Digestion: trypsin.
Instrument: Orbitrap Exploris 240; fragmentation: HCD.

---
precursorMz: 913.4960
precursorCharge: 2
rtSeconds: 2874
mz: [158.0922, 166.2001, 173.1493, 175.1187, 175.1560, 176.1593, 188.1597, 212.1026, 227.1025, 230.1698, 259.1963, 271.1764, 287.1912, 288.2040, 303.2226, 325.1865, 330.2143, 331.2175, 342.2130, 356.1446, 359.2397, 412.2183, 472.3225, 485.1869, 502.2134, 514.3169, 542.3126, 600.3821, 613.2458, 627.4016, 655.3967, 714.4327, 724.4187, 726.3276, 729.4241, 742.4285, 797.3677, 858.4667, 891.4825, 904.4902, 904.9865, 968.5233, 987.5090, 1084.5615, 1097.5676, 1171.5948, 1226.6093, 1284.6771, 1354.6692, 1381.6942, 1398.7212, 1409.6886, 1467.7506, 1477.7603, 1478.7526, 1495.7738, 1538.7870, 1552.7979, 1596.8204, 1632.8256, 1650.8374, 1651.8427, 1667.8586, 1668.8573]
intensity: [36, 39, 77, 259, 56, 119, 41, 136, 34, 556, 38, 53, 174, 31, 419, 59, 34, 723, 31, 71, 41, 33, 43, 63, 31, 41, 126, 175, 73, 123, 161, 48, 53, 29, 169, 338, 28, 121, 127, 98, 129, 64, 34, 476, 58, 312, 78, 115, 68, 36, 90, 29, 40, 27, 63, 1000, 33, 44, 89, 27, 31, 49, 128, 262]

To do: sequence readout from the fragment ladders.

The precursor m/z of 913.4960 at charge 2+ translates to a neutral mass of 1824.977 Da.

Series: y; read from: C-terminus; start: water plus a proton (19.018):
y1 175.1187: +156.1009 = R
y2 288.2040: +113.0853 = L/I
y3 359.2397: +71.0357 = A
y4 472.3225: +113.0828 = L/I
y5 600.3821: +128.0596 = Q
y6 729.4241: +129.0420 = E
y7 858.4667: +129.0426 = E
y8 987.5090: +129.0423 = E
y9 1084.5615: +97.0525 = P
y10 1171.5948: +87.0333 = S
y11 1284.6771: +113.0823 = L/I
y12 1398.7212: +114.0441 = N
y13 1495.7738: +97.0526 = P
Gap from the last y ion to MH+: 330.21 = T with the terminal +229.16

b ions read from the N-terminal end; the starting point is a proton (1.007):
b1 331.2175: +330.2102 = T with the terminal +229.16
b3 542.3126: +211.0951 = a mass that would fit N + P
b4 655.3967: +113.0841 = L/I
b5 742.4285: +87.0318 = S
b7 968.5233: +226.0948 = a mass that would fit E + P
b8 1097.5676: +129.0443 = E
b9 1226.6093: +129.0417 = E
b10 1354.6692: +128.0599 = Q
b11 1467.7506: +113.0814 = L/I
b12 1538.7870: +71.0364 = A
Whole peptide (MH+, less water) minus the last b ion: 269.19 = a mass that would fit L/I + R

The matched peptide is [TMT6plex]-TPNLSPEEEQLALR, calculated mass 1824.978 Da. Note that the steps do not separate L from I.

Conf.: firm, 99%
Ions assigned:
175.1187	y1
288.2040	y2
359.2397	y3
472.3225	y4
600.3821	y5
729.4241	y6
858.4667	y7
987.5090	y8
1084.5615	y9
1171.5948	y10
1284.6771	y11
1398.7212	y12
1495.7738	y13
331.2175	b1
542.3126	b3
655.3967	b4
742.4285	b5
968.5233	b7
1097.5676	b8
1226.6093	b9
1354.6692	b10
1467.7506	b11
1538.7870	b12
158.0922	y1-NH3
271.1764	y2-NH3
342.2130	y3-NH3
1381.6942	y12-NH3
1477.7603	y13-H2O
1478.7526	y13-NH3
724.4187	b5-H2O
303.2226	a1
514.3169	a3
627.4016	a4
714.4327	a5
904.4902	parent-H2O^2
904.9865	parent-NH3^2
212.1026	internal PN
227.1025	internal PE
325.1865	internal PNL
356.1446	internal PEE
412.2183	internal PNLS
485.1869	internal PEEE
613.2458	internal PEEEQ
726.3276	internal PEEEQL
230.1698	cleaved tag